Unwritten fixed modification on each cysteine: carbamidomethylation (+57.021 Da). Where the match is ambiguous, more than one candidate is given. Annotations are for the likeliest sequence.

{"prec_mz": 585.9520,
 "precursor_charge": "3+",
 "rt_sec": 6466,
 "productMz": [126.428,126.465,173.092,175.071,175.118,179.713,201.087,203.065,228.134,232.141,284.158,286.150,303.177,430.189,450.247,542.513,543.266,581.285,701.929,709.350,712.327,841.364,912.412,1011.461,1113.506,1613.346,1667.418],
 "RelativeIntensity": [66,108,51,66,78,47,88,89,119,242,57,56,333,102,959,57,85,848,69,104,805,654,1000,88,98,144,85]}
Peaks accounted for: 175.118 y1; 232.141 y2; 303.177 y3; 450.247 y4; 581.285 y5; 712.327 y6; 841.364 y7; 912.412 y8; 1011.461 y9; 203.065 b2; 430.189 b5; 286.150 y3-NH3; 175.071 a2; 173.092 internal AE-CO; 201.087 internal AE; 228.134 internal GGL
Best match: SDGGLITTVAEMMFAGR
ID confidence: 0.99
Monoisotopic mass: 1754.8331 Da
Protein: Phosphoribosylformylglycinamidine synthase (SMACR_03769, A0A8S8ZIR4)
Location: 928-944
Organism: Sordaria macrospora
Neutral mass: 1754.834 Da

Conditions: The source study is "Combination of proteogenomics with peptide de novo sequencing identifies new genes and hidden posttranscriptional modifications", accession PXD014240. Derived from Sordaria macrospora. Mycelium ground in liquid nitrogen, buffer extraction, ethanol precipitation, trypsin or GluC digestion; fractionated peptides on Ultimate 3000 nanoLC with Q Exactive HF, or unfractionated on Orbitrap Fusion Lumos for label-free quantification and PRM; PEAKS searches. Experimental condition: strain: R19027 (wild type); genotype: wild type; genome: PRJNA391581; material: mycelium; time: 7 days; medium: BMM liquid medium; method: trypsin digestion, pH 8. The protease used was trypsin.